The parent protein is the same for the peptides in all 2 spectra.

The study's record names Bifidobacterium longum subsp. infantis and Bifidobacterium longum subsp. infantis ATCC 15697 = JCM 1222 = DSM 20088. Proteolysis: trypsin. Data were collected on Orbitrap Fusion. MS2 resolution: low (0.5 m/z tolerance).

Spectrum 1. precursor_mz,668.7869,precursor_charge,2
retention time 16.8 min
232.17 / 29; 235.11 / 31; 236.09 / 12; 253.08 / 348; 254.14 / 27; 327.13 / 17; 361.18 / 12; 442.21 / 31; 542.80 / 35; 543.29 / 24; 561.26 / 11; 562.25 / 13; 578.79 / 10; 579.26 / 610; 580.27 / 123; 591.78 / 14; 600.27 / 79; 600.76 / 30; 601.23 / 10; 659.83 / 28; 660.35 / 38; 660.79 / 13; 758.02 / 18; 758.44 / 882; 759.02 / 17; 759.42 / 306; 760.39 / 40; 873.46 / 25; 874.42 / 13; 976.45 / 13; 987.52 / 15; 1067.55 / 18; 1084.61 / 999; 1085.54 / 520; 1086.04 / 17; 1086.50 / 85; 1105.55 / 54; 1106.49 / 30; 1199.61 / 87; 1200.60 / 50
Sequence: HDPNDPNWEGR - confident, 99%
Identified fragments:
232.17 / 29 (y(2)); 235.11 / 31 (b(2)-H2O); 236.09 / 12 (none); 253.08 / 348 (b(2)); 254.14 / 27 (none); 327.13 / 17 (none); 361.18 / 12 (none); 442.21 / 31 (none); 542.80 / 35 (y(9) 2+); 543.29 / 24 (none); 561.26 / 11 (b(5)-H2O); 562.25 / 13 (b(5)-NH3); 578.79 / 10 (none); 579.26 / 610 (b(5)); 580.27 / 123 (b(5) 13C); 591.78 / 14 (none); 600.27 / 79 (y(10) 2+); 600.76 / 30 (none); 601.23 / 10 (none); 659.83 / 28 (precursor-H2O 2+); 660.35 / 38 (none); 660.79 / 13 (none); 758.02 / 18 (none); 758.44 / 882 (y(6)); 759.02 / 17 (none); 759.42 / 306 (none); 760.39 / 40 (none); 873.46 / 25 (y(7)); 874.42 / 13 (y(7) 13C); 976.45 / 13 (b(8)); 987.52 / 15 (none); 1067.55 / 18 (none); 1084.61 / 999 (y(9)); 1085.54 / 520 (y(9) 13C); 1086.04 / 17 (none); 1086.50 / 85 (none); 1105.55 / 54 (b(9)); 1106.49 / 30 (b(9) 13C); 1199.61 / 87 (y(10)); 1200.60 / 50 (y(10) 13C)

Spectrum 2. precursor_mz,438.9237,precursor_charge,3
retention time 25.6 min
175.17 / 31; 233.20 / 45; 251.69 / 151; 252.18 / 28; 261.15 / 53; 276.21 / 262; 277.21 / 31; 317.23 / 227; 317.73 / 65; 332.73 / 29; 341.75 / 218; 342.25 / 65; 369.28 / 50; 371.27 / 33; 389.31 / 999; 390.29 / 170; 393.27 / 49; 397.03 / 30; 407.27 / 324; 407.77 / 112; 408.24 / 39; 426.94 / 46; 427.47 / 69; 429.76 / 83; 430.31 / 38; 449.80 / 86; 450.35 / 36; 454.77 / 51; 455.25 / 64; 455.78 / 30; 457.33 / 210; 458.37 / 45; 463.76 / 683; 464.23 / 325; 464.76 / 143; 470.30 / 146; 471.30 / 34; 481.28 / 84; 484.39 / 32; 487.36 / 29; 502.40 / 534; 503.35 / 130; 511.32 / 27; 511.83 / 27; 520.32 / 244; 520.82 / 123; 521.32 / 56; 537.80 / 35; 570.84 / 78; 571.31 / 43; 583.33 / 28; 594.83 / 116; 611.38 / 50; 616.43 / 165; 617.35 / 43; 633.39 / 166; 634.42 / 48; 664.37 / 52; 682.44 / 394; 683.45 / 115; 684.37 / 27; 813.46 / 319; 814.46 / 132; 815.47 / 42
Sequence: KNTLPGAMILTR - confident, 99%
Identified fragments:
175.17 / 31 (y(1)); 233.20 / 45 (none); 251.69 / 151 (y(4) 2+); 252.18 / 28 (none); 261.15 / 53 (none); 276.21 / 262 (y(2)); 277.21 / 31 (none); 317.23 / 227 (y(5) 2+); 317.73 / 65 (none); 332.73 / 29 (none); 341.75 / 218 (b(7) 2+); 342.25 / 65 (none); 369.28 / 50 (none); 371.27 / 33 (y(3)-H2O); 389.31 / 999 (y(3)); 390.29 / 170 (y(3) 13C); 393.27 / 49 (none); 397.03 / 30 (none); 407.27 / 324 (b(8) 2+); 407.77 / 112 (none); 408.24 / 39 (none); 426.94 / 46 (none); 427.47 / 69 (none); 429.76 / 83 (y(8) 2+); 430.31 / 38 (none); 449.80 / 86 (none); 450.35 / 36 (none); 454.77 / 51 (none); 455.25 / 64 (none); 455.78 / 30 (none); 457.33 / 210 (b(4)); 458.37 / 45 (b(4) 13C); 463.76 / 683 (b(9) 2+); 464.23 / 325 (none); 464.76 / 143 (none); 470.30 / 146 (none); 471.30 / 34 (none); 481.28 / 84 (none); 484.39 / 32 (y(4)-H2O); 487.36 / 29 (none); 502.40 / 534 (y(4)); 503.35 / 130 (y(4) 13C); 511.32 / 27 (none); 511.83 / 27 (none); 520.32 / 244 (b(10) 2+); 520.82 / 123 (none); 521.32 / 56 (none); 537.80 / 35 (none); 570.84 / 78 (b(11) 2+); 571.31 / 43 (none); 583.33 / 28 (none); 594.83 / 116 (none); 611.38 / 50 (b(6)); 616.43 / 165 (y(5)-NH3); 617.35 / 43 (y(5)-NH3 13C); 633.39 / 166 (y(5)); 634.42 / 48 (y(5) 13C); 664.37 / 52 (b(7)-H2O); 682.44 / 394 (b(7)); 683.45 / 115 (b(7) 13C); 684.37 / 27 (none); 813.46 / 319 (b(8)); 814.46 / 132 (b(8) 13C); 815.47 / 42 (none)

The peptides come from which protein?
Transketolase (Blon_1096, B7GQV6, Bifidobacterium longum).

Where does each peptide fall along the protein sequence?
HDPNDPNWEGR (53-63), KNTLPGAMILTR (540-551).

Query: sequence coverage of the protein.
Sequence coverage: 23/702 residues, 3%.